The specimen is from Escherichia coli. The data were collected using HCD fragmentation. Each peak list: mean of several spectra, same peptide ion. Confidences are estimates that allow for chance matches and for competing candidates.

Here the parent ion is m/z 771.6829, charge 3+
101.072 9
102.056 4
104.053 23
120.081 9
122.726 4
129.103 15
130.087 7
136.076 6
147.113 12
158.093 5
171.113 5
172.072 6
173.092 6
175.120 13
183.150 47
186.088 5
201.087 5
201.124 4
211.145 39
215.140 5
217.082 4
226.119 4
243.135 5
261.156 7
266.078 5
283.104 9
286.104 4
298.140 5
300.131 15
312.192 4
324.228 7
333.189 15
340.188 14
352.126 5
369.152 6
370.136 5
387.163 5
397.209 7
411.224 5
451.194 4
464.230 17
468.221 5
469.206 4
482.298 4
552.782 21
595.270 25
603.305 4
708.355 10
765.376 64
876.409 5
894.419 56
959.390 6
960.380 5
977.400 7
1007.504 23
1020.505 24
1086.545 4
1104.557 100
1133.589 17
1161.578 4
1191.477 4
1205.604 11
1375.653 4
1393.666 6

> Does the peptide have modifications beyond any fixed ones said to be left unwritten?
No.

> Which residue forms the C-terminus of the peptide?
Residue: arginine (R).

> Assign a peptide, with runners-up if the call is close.
NGQSVDTSMGMTPLEGLMMGTR (secure)

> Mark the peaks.
y10	1104.557
y7	765.376
y8	894.419
int. PL-CO	183.150
int. PL	211.145
y5	595.270
y9	1007.504
imm(M)	104.053
y10^2	552.782
y4	464.230
y3	333.189
b3	300.131
int. PLE	340.188
y1	175.120
y11	1205.604
y6	708.355
b3-NH3	283.104
imm(Q)	101.072
b10	977.400
int. PLEG	397.209
b2	172.072
y13	1393.666
b4-H2O	369.152
b10-H2O	959.390
y5^2	298.140
b4-NH3	370.136
int. GQ	186.088
b5-H2O	468.221
b10-NH3	960.380
int. LE-CO	215.140
b4	387.163
y8-H2O	876.409
y1-NH3	158.093
int. LE	243.135
int. GL	171.113
imm(E)	102.056
y13-H2O	1375.653
y11^2	603.305
b5-NH3	469.206
b12-H2O	1191.477
int. DT	217.082
y10-H2O	1086.545
int. TPL	312.192

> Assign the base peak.
m/z 1104.557 is labelled y10, which refers to the last 10 residues (PLEGLMMGTR), charge 1+.

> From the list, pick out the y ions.
y1, y3, y4, y5, y6, y7, y8, y9, y10, y11 and y13.

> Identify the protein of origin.
Propionate kinase (tdcD, P11868), residues 215 to 236.

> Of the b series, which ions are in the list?
b2, b3, b4 and b10.